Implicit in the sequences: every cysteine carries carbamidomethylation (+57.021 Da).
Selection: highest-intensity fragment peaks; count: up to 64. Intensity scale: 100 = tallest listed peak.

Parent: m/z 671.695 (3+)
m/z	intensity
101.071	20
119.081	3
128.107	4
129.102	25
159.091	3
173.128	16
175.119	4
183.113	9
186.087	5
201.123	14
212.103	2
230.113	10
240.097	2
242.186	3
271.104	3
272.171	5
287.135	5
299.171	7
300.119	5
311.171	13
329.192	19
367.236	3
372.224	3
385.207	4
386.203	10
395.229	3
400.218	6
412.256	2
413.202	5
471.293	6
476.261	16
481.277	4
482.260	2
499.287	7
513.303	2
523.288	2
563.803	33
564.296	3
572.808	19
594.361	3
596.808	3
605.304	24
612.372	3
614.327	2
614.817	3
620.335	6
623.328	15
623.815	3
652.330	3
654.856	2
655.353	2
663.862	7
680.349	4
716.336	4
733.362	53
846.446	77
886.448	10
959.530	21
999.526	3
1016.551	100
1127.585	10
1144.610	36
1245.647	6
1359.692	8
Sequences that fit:
1) KIPSDIPVEDWITESKR - 90%
PTMs: none | Molecular formula: C90H145N23O29 | Monoisotopic mass: 2012.0579 Da | Matched intensity: 6% | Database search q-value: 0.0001 | Order not shown by the fragments: K1-I2, P3-I6, P7-I12, T13-K16
Peak identities:
159.091,imm(W)
175.119,y1
242.186,b2
481.277,b9-18^2+
523.288,b5-18
620.335,y5
680.349,y11^2+
886.448,y15^2+
1359.692,y11

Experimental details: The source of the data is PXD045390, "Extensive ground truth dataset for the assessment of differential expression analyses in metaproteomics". The peptides come from proteins digested with trypsin. Recorded with HCD fragmentation (instrument: Orbitrap Exploris 480).